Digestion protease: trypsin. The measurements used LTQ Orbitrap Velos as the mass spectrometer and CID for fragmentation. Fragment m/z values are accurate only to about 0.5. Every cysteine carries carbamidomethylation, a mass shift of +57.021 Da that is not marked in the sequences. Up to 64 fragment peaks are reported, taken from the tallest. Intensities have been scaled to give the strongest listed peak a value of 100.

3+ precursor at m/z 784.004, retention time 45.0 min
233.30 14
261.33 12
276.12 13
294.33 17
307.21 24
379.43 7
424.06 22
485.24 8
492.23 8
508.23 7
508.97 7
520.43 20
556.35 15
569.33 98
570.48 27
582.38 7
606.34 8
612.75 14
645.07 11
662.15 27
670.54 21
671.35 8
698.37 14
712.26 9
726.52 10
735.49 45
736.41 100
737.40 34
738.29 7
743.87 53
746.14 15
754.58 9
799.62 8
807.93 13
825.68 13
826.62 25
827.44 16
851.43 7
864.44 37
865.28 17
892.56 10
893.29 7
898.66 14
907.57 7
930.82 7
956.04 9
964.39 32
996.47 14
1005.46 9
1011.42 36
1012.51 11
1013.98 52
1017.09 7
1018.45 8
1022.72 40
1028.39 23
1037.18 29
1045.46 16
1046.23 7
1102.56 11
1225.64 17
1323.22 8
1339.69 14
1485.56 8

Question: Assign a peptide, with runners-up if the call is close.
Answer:
- FIYGGCQGNNNNFQSENVCK 99%

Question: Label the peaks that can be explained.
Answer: 736.41 = y6, 743.87 = b13++, 1022.72 = b18++, 864.44 = y7, 1011.42 = y8, 737.40 = y6 M+1, 964.39 = y17++, 826.62 = b7 or y14++, 307.21 = y2, 670.54 = b12++, 520.43 = y4, 865.28 = y7 M+1, 1225.64 = b11, 1045.46 = y18++, 556.35 = b10++, 1339.69 = b12, 698.37 = b6, 233.30 = a2, 807.93 = b14++, 261.33 = b2, 1012.51 = y8 M+1, 851.43 = b15++

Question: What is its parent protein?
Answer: Pancreatic trypsin inhibitor (PTI, A0A8D0PCG2), residues 162 to 181; number of other genes with the same peptide: 6.

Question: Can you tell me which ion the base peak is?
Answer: The peak at m/z 736.41 comes from y6, that is, the last 6 residues (SENVCK), charge 1+.